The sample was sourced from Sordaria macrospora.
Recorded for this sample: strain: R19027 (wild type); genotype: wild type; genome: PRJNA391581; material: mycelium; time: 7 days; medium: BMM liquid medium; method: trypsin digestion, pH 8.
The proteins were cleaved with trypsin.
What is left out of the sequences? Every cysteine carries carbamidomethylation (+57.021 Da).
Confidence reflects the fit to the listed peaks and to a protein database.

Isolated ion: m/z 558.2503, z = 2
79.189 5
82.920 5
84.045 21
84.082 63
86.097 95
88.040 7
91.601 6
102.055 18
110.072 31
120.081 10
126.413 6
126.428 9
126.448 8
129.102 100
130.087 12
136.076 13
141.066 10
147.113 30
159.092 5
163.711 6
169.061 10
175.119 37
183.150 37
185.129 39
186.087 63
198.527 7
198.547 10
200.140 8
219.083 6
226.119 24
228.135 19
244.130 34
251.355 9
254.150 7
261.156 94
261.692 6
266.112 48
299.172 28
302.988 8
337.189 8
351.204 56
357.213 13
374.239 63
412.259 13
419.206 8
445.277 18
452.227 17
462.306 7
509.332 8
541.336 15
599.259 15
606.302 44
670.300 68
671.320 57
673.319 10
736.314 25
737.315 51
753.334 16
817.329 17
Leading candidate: ANLM[Oxidation]AM[Oxidation]YNR
Est. probability: 99%
PTMs: oxidation on M4 and oxidation on M6
Elemental formula: C45H74N14O15S2
Mass error: -3.5 ppm
Share of listed intensity explained: 29%
Protein's organism: Sordaria macrospora
Order not fixed by the main ion series: A1-N2, Y7-N8
Peak identities:
175.119,y1
452.227,y3
599.259,y4
670.300,y5
817.329,y6
186.087,b2
299.172,b3
606.302,y5-CH4SO
753.334,y6-CH4SO
169.061,b2-NH3
86.097,immonium L/I
136.076,immonium Y